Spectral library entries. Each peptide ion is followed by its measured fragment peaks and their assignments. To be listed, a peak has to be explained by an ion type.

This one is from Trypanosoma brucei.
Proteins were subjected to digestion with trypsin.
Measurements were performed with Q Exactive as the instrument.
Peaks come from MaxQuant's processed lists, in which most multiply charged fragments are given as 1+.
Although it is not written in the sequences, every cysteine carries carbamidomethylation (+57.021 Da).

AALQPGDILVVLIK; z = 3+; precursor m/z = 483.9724
101.072	12	imm Q
115.087	23	a2
129.103	22	y1-18
130.087	16	y1-17
143.082	20	b2
147.113	49	y1
171.149	26	internal VV-28
185.166	24	internal LV-28
199.145	32	internal VV
199.181	20	internal IL-28
213.160	33	internal LV
227.175	4	internal IL
242.151	48	internal LQ
242.188	3	y2-18
256.167	38	b3
260.198	53	y2
270.109	56	internal PGD
312.229	65	internal LVV
313.188	6	internal ALQ
326.243	5	internal ILV
373.282	40	y3
383.192	14	internal PGDI
384.227	43	b4
425.313	16	internal ILVV
472.351	70	y4
496.278	6	internal PGDIL
533.847	3	y10^2
571.420	100	y5
684.501	52	y6
766.408	28	b8
How sure: confident, 99%

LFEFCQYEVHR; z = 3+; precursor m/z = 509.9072
101.072	8	imm Q
102.056	8	imm E
110.072	8	imm H
120.081	100	imm F
133.043	14	imm C(cam)
136.076	24	imm Y
175.119	52	y1
233.165	44	a2
261.160	14	b2
312.181	9	y2
411.247	23	y3
540.289	36	y4
703.353	41	y5
814.387	14	y6-17
831.415	29	y6
991.443	35	y7
1138.512	21	y8
1249.550	11	y9-18
How sure: confident, 99%

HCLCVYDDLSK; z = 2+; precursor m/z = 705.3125
110.072	100	imm H
129.102	42	y1-18
130.087	18	y1-17
133.044	2	imm C(cam)
136.076	57	imm Y
147.113	36	y1
183.113	2	internal LS-18
201.123	13	internal LS
216.134	11	y2-18
234.145	40	y2
246.128	8	internal CL-28
270.102	4	a2
274.122	5	internal CL
298.097	53	b2
347.229	12	y3
393.172	7	b3-18
394.124	4	internal YDD
411.181	14	b3
462.258	10	y4
571.214	5	b4
577.283	7	y5
642.287	3	a5
670.279	24	b5
696.810	3	precursor-17^2
740.338	4	y6
839.421	3	y7
948.363	5	b7
999.445	10	y8
1063.391	26	b8
1112.521	22	y9
1272.550	20	y10
How sure: confident, 99%

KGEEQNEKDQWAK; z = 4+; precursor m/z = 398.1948
101.072	10	imm Q
101.108	5	a1
102.055	24	imm E
129.103	100	y1-18
130.087	31	y1-17
147.113	41	y1
159.092	20	imm W
169.098	8	b2-17
186.124	14	b2
200.139	5	y2-18
218.150	28	y2
297.156	10	b3-18
315.166	10	b3
388.205	5	y6^2
404.228	8	y3
426.203	7	b4-18
444.215	11	b4
501.234	5	y8-17^2
515.262	10	y4-17
647.315	13	y5
775.407	7	y6
1018.493	6	y8
How sure: confident, 99%

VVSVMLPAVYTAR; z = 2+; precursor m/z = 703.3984
104.053	6	imm M
136.076	8	imm Y
159.113	5	internal VS-28
171.113	3	internal AV
171.150	23	a2
175.120	9	y1
183.150	7	internal LP-28
187.108	7	internal VS
199.145	15	b2
211.145	5	internal LP
245.133	3	internal ML
268.166	20	b3-18
286.176	9	b3
318.148	8	internal SVM
367.235	9	b4-18
413.222	6	internal MLPA
417.217	3	internal VSVM
431.235	4	internal SVML
510.265	4	y4
609.334	3	y5
760.410	4	y7-17
777.428	100	y7
890.510	25	y8
1021.552	34	y9
1059.587	4	b10
1120.625	4	y10
1207.653	31	y11
How sure: confident, 99%